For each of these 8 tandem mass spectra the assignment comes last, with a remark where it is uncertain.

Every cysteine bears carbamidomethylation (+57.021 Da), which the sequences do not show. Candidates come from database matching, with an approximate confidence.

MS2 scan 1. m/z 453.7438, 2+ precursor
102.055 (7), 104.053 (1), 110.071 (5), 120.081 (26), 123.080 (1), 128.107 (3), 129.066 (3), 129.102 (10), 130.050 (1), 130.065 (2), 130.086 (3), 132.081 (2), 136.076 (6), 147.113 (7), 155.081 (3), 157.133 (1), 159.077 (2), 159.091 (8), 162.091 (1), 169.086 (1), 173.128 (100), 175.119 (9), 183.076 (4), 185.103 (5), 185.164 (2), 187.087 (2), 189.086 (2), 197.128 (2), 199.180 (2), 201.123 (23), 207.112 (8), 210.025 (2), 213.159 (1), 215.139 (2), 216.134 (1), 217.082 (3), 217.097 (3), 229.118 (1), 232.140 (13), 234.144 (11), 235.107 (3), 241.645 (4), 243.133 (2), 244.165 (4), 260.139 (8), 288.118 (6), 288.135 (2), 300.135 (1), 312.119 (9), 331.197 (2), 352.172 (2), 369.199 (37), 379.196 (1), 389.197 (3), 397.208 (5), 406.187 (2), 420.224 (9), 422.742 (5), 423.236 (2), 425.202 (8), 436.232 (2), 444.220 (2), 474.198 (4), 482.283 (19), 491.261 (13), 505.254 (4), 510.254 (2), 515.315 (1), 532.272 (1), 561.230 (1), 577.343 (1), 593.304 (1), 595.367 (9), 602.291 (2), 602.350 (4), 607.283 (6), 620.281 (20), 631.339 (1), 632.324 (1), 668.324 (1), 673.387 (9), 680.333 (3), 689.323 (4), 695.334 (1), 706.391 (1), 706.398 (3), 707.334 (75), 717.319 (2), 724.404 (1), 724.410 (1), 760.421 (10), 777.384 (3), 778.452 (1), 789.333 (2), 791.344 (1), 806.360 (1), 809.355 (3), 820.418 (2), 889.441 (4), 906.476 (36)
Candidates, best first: {"E(-18.01)AELIHGR": "75%", "EAE(-18.01)LIHGR": "10%", "something unlisted": "15%"}
Too few site-determining ions to place the modification firmly.
What each peak is (top candidate):
175.12  y1
232.14  y2
369.20  y3
482.28  y4
241.65  y4++
595.37  y5
724.41  y6
183.08  b2
312.12  b3
425.20  b4
352.17  y3-NH3
706.40  y6-H2O
155.08  a2
397.21  a4
906.48  parent
102.06  E immonium
110.07  H immonium

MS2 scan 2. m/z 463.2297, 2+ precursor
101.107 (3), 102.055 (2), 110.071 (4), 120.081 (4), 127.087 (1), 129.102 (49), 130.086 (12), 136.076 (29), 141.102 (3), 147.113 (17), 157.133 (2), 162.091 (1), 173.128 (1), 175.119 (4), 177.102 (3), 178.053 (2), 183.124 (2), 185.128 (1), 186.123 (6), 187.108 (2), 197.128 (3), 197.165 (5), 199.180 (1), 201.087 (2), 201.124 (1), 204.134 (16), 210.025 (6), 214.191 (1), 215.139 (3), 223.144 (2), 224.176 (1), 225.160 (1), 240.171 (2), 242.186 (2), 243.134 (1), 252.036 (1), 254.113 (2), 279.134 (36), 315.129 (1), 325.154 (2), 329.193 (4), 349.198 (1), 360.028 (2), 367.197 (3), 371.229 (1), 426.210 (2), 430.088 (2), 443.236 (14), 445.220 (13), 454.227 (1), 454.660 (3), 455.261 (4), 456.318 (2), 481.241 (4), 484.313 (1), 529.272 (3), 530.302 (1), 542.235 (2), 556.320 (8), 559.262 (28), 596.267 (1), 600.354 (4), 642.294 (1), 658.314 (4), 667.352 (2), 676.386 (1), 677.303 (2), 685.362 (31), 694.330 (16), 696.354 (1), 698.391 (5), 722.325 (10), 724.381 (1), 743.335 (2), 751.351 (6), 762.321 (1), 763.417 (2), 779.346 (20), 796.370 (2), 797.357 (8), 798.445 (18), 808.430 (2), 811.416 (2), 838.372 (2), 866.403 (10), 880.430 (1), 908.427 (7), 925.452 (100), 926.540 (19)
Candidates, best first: {"(+26.02)-RFDNYGK": "85%", "something unlisted": "15%"}
What each peak is:
147.11  y1
204.13  y2
367.20  y3
481.24  y4
596.27  y5
743.34  y6
183.12  b1
445.22  b3
559.26  b4
722.33  b5
779.35  b6
129.10  y1-H2O
130.09  y1-NH3
186.12  y2-H2O
187.11  y2-NH3
542.24  b4-NH3
762.32  b6-NH3
694.33  a5
751.35  a6
454.23  parent-H2O++
925.45  parent
101.11  K immonium
120.08  F immonium
136.08  Y immonium

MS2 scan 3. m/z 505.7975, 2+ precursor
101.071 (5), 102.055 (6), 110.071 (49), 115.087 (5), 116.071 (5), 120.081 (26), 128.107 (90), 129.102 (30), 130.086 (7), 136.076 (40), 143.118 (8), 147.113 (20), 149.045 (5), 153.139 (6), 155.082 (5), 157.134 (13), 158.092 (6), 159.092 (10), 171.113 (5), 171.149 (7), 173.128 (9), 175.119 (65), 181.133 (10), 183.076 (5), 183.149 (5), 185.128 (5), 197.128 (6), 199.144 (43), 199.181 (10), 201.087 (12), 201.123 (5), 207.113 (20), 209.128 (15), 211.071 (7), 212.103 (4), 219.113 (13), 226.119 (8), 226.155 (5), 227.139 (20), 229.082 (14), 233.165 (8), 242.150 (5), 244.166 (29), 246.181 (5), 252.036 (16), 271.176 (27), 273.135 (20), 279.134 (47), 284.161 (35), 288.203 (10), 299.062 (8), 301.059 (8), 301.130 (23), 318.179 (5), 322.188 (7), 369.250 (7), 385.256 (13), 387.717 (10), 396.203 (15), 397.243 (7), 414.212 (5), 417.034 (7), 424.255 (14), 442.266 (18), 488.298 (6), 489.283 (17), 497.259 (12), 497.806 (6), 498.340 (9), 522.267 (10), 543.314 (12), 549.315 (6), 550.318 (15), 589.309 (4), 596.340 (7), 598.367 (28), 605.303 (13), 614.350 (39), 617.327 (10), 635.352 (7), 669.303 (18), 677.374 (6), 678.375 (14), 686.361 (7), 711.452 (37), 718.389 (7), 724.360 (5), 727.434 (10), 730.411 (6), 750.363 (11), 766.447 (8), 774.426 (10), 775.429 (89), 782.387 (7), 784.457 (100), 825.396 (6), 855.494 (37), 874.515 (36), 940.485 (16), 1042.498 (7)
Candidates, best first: {"(+42.01)-LAGLATPTPK": "85%", "something unlisted": "15%"}
What each peak is:
147.11  y1
244.17  y2
442.27  y4
543.31  y5
614.35  y6
727.43  y7
784.46  y8
855.49  y9
227.14  b2
284.16  b3
397.24  b4
129.10  y1-H2O
130.09  y1-NH3
226.16  y2-H2O
424.26  y4-H2O
596.34  y6-H2O
766.45  y8-H2O
209.13  b2-H2O
128.11  a1
199.14  a2
369.25  a4
242.15  int AGL

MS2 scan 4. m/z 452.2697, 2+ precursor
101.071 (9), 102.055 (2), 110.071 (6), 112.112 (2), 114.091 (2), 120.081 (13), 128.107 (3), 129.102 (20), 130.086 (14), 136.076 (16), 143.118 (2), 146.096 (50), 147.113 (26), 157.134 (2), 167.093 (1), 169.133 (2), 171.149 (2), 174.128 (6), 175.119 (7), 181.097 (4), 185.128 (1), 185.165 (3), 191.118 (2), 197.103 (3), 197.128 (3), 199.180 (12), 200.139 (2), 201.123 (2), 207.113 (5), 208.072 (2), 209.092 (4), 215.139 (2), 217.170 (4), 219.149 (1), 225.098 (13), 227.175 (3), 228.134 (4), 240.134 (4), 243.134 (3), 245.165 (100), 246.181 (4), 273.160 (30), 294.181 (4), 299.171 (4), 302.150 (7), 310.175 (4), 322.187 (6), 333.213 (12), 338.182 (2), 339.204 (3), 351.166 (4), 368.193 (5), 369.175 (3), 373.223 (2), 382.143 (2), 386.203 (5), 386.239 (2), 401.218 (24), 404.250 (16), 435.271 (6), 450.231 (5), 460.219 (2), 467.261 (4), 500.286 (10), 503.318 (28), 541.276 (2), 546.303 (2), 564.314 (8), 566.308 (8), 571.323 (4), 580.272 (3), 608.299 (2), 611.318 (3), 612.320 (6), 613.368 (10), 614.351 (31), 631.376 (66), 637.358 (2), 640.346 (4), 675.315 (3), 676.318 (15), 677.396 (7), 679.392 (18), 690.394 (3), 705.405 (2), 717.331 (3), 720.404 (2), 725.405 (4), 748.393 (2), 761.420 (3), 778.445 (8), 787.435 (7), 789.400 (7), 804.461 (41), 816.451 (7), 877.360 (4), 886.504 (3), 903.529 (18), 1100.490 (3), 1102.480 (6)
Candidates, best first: {"(+26.02)-VFQVASVK": "75%", "something unlisted": "25%"}
What each peak is:
147.11  y1
246.18  y2
333.21  y3
404.25  y4
503.32  y5
631.38  y6
778.45  y7
273.16  b2
401.22  b3
500.29  b4
571.32  b5
129.10  y1-H2O
130.09  y1-NH3
386.24  y4-H2O
613.37  y6-H2O
614.35  y6-NH3
761.42  y7-NH3
640.35  b6-H2O
245.17  a2
373.22  a3
903.53  parent
200.14  int QV-CO
228.13  int QV
299.17  int QVA
386.20  int QVAS
101.07  Q immonium
120.08  F immonium

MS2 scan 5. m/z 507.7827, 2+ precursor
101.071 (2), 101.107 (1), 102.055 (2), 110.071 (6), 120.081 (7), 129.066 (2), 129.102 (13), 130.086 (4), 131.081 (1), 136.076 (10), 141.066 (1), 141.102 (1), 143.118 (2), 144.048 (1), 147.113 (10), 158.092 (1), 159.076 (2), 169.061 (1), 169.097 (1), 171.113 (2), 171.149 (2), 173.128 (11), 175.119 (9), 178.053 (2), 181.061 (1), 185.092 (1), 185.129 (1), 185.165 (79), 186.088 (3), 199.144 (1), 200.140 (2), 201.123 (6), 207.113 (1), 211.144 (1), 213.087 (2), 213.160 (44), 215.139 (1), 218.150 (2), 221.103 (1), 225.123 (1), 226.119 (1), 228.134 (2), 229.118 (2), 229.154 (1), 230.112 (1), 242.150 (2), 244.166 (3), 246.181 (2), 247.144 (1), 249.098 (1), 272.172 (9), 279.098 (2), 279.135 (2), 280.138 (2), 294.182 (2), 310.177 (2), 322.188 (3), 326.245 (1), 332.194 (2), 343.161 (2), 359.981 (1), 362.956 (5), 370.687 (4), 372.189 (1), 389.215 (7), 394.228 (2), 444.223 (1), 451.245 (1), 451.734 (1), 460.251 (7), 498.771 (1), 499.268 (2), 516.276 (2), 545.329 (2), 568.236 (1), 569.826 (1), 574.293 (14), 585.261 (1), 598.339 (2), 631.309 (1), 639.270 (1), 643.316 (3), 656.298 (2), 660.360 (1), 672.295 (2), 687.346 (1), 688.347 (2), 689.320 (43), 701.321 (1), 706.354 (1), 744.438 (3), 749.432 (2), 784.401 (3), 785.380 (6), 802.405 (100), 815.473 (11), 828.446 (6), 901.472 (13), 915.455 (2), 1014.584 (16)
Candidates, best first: {"IVLN(+0.98)NAGNAK": "98%"}
What each peak is:
147.11  y1
218.15  y2
332.19  y3
389.22  y4
460.25  y5
574.29  y6
689.32  y7
802.41  y8
901.47  y9
451.25  y9++
213.16  b2
326.25  b3
129.10  y1-H2O
130.09  y1-NH3
200.14  y2-H2O
201.12  y2-NH3
372.19  y4-NH3
279.14  y6-NH3++
672.30  y7-NH3
785.38  y8-NH3
185.17  a2
499.27  parent-NH3++
101.07  int AG-CO
129.07  int AG
158.09  int NA-CO
186.09  int NA
229.12  int LN(+0.98)
343.16  int LN(+0.98)N
101.11  K immonium

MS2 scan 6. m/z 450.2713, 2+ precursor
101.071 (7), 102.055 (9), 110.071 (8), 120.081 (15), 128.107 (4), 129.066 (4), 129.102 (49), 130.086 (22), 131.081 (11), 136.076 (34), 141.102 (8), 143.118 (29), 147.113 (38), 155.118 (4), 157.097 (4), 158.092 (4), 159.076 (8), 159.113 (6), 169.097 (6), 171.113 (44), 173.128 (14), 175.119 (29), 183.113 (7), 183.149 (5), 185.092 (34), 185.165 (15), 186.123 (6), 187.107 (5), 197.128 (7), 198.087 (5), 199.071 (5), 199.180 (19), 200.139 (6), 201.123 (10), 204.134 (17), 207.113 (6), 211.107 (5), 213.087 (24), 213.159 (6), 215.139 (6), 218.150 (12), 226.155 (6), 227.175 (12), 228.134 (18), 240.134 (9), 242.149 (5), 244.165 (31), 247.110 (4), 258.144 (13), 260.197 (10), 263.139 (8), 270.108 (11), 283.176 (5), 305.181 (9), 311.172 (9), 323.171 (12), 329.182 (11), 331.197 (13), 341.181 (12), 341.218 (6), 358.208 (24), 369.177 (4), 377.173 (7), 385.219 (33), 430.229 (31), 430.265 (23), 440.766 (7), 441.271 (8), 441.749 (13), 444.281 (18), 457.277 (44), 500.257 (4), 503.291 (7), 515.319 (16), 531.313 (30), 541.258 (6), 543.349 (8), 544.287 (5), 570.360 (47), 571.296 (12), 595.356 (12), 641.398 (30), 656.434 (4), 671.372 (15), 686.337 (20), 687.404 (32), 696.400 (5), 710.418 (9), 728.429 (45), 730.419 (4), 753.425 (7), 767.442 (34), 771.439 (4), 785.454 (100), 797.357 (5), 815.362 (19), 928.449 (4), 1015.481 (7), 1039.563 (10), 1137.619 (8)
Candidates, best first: {"LGSAIVNPK via the M+1 peak": "99%"}
What each peak is:
147.11  y1
244.17  y2
358.21  y3
457.28  y4
570.36  y5
641.40  y6
728.43  y7
785.45  y8
171.11  b2
258.14  b3
329.18  b4
129.10  y1-H2O
130.09  y1-NH3
226.16  y2-H2O
341.18  y3-NH3
710.42  y7-H2O
767.44  y8-H2O
240.13  b3-H2O
311.17  b4-H2O
143.12  a2
440.77  parent-H2O++
441.27  parent-H2O++ iso1

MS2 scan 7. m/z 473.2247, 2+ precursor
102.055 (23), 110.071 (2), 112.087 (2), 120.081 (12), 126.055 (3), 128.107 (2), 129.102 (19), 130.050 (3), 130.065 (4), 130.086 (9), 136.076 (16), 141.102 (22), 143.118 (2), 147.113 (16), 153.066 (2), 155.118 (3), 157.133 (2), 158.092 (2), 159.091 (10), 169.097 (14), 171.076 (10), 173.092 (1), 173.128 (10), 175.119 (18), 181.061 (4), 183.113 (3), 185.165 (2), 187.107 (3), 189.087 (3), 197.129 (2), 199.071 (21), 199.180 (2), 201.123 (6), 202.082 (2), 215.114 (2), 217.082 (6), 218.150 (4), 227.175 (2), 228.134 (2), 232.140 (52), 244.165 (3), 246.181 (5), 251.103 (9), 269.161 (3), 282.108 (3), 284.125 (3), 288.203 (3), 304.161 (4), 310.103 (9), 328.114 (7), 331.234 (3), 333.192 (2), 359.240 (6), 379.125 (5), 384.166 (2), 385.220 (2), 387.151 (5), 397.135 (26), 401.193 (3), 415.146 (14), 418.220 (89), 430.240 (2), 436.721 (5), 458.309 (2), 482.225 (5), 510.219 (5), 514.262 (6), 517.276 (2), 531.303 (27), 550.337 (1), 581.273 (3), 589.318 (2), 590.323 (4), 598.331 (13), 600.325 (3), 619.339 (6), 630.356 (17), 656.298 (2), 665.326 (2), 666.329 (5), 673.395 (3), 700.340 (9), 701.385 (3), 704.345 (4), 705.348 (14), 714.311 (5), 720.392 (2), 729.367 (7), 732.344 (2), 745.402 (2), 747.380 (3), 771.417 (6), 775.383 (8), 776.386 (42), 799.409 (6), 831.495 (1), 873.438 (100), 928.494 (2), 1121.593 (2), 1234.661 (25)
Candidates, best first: {"E(-18.01)SESLWGR": "40%", "ES(-18.01)ESLWGR": "25%", "ESE(-18.01)SLWGR": "20%"}
Too few site-determining ions to place the modification firmly.
What each peak is (top candidate):
175.12  y1
232.14  y2
418.22  y3
531.30  y4
747.38  y6
199.07  b2
328.11  b3
415.15  b4
714.31  b6
158.09  y1-NH3
215.11  y2-NH3
401.19  y3-NH3
600.33  y5-H2O
729.37  y6-H2O
181.06  b2-H2O
310.10  b3-H2O
397.14  b4-H2O
510.22  b5-H2O
171.08  a2
387.15  a4
102.06  E immonium
112.09  R-NH3 immonium
159.09  W immonium

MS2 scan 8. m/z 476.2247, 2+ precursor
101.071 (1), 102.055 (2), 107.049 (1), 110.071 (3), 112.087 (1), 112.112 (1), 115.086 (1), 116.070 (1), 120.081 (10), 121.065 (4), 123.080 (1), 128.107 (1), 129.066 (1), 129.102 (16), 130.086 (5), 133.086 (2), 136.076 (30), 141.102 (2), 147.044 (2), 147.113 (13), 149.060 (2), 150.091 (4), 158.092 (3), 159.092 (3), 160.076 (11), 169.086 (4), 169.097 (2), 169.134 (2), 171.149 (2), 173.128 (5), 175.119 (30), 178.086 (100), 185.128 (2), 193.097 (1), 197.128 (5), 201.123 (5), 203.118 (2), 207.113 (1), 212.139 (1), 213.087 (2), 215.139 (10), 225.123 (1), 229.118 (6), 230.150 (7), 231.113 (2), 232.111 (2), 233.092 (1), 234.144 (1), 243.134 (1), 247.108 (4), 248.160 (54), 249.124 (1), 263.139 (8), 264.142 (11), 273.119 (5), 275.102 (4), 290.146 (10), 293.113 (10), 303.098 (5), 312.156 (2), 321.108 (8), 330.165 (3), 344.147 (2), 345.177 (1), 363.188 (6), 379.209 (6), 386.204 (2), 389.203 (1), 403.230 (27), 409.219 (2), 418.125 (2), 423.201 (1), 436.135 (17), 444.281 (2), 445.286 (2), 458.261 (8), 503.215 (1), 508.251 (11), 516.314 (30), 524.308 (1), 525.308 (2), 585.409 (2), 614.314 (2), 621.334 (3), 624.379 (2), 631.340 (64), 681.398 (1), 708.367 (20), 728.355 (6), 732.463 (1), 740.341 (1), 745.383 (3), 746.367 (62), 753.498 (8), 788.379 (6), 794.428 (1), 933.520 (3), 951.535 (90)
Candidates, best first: {"(+42.01)-YDDIVER": "80%", "something unlisted": "20%"}
What each peak is:
175.12  y1
403.23  y3
516.31  y4
631.34  y5
746.37  y6
321.11  b2
436.14  b3
158.09  y1-NH3
386.20  y3-NH3
614.31  y5-NH3
728.36  y6-H2O
303.10  b2-H2O
418.13  b3-H2O
178.09  a1
293.11  a2
201.12  int DI-CO
229.12  int DI
344.15  int DDI
102.06  E immonium
112.09  R-NH3 immonium
136.08  Y immonium

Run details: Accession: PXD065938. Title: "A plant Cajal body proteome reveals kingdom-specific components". This sample is of Nicotiana benthamiana origin. Enzyme: trypsin. The peak lists were processed by MaxQuant, which moves fragments of known charge to their 1+ m/z.